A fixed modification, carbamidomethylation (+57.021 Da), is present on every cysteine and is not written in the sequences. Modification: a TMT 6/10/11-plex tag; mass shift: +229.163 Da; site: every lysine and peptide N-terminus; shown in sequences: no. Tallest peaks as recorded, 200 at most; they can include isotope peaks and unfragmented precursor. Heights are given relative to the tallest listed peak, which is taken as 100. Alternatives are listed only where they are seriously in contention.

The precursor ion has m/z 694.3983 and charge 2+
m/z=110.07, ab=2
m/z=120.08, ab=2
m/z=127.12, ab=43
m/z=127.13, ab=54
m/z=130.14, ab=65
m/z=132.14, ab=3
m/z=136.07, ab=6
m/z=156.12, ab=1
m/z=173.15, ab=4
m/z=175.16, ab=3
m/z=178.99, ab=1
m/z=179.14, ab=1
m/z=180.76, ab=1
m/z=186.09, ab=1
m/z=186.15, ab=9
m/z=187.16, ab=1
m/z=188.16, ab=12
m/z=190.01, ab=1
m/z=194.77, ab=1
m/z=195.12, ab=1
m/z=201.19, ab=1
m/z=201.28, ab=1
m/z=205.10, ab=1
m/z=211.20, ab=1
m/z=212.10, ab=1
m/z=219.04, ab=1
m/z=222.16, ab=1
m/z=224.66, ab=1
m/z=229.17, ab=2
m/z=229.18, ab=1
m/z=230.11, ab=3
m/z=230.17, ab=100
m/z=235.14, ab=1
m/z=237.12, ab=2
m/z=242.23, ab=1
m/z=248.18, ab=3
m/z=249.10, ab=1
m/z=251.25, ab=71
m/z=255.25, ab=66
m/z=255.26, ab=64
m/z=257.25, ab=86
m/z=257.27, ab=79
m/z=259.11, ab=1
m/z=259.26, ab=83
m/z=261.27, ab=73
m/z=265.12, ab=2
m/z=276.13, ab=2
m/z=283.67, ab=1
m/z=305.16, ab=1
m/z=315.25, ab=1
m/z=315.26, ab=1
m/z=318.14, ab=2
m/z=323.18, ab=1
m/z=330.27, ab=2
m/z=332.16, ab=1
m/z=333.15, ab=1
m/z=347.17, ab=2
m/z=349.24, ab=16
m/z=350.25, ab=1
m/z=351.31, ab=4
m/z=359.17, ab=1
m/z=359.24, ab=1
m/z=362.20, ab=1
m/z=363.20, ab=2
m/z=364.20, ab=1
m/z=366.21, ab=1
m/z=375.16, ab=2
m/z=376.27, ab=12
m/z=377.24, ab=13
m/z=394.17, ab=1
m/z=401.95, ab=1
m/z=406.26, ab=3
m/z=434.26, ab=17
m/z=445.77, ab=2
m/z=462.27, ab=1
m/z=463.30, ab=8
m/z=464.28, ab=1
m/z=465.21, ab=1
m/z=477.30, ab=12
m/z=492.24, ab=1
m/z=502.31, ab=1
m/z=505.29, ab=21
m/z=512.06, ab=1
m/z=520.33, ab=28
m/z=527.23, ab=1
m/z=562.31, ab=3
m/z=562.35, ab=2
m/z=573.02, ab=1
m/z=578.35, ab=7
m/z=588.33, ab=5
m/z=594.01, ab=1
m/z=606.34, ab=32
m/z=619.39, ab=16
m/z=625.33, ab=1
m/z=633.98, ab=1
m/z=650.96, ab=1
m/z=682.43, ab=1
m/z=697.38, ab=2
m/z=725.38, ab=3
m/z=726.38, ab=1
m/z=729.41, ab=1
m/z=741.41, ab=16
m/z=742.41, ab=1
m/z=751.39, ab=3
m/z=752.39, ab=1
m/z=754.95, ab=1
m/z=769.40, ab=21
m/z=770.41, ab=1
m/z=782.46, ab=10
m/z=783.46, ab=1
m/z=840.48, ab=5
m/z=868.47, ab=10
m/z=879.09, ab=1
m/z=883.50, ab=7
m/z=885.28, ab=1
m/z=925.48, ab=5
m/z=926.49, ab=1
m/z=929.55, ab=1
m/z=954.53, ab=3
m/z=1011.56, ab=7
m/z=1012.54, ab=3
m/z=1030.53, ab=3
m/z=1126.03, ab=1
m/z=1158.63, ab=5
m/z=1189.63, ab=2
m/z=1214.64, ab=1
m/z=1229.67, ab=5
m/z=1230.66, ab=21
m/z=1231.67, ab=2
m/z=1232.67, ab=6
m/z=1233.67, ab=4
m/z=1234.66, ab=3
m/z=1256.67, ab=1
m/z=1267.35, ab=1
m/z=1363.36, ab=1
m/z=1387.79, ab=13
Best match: FGATYVGSK
Assignment confidence: 0.99
PTMs: only the fixed ones
Chemical formula: C59[13C]8H104N12[15N]2O17
Calculated mass: 1386.7913 Da
Error: -6.7 ppm
Backbone bonds with an ion: 8 of 8
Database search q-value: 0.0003
Taxon: Mytilus galloprovincialis
Interpreted peaks: 120.08: imm. F, 127.12: tag reporter, 127.13: tag reporter, 130.14: tag reporter, 136.07: imm. Y, 212.10: internal GAT-H2O, 230.11: internal GAT, 230.17: whole tag, 349.24: a1, 350.25: a1 13C, 359.24: y1-NH3, 376.27: y1, 377.24: b1, 406.26: a2, 434.26: b2, 463.30: y2, 477.30: a3, 502.31: y3-H2O, 505.29: b3, 520.33: y3, 578.35: a4, 588.33: b4-H2O, 606.34: b4, 619.39: y4, 741.41: a5, 742.41: a5 13C, 751.39: b5-H2O, 752.39: b5-H2O 13C, 769.40: b5, 770.41: b5 13C, 782.46: y5, 783.46: y5 13C, 840.48: a6, 868.47: b6, 883.50: y6, 925.48: b7, 926.49: b7 13C, 954.53: y7, 1011.56: y8, 1387.79: parent

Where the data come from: Sample: Mytilus galloprovincialis. Digestion protease: trypsin. The mass spectrometer was LTQ Orbitrap Elite.